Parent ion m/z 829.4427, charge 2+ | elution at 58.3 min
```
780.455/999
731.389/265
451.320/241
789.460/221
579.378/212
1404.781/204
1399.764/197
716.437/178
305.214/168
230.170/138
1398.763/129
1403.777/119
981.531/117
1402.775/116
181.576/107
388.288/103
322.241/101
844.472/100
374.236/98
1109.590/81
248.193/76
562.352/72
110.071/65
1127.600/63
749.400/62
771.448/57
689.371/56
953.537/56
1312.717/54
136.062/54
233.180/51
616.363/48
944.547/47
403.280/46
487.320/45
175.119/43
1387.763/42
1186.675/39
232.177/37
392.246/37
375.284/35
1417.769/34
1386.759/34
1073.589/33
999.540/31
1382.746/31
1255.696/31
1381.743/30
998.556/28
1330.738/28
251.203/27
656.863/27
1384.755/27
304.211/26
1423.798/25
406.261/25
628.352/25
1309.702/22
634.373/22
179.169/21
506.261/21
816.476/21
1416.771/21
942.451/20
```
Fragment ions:
110.071 imm(H)
305.214 tag ion
451.320 y1
487.320 b2-H3PO4
562.352 y2-NH3
579.378 y2
616.363 b3-H3PO4
716.437 y3
731.389 b4-H3PO4
780.455 precursor-H3PO4++
844.472 b5-H3PO4
942.451 b5
944.547 y5
981.531 b6-H3PO4
1073.589 y6
1109.590 b7-H3PO4
1186.675 y7
Proposed sequence: (tmtpro)-S(ph)LEDLHQK(tmtpro) (prob. 99%)
Chemical formula: C57[13C]14H119N14[15N]4O24P; Theoretical neutral mass: 1656.8733 Da; Bonds covered: 6 of 7; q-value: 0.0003; Protein match: Unconventional myosin-IXa (Myo9a, Q8C170); Location: 1259-1266; Observed mass: 1656.871 Da; Order not fixed by the main ion series: D4-L5

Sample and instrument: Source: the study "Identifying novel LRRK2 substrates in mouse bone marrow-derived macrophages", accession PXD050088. Sample species: Mus musculus. The peptides result from digestion with trypsin. Instrument = Orbitrap Eclipse; fragmentation = HCD.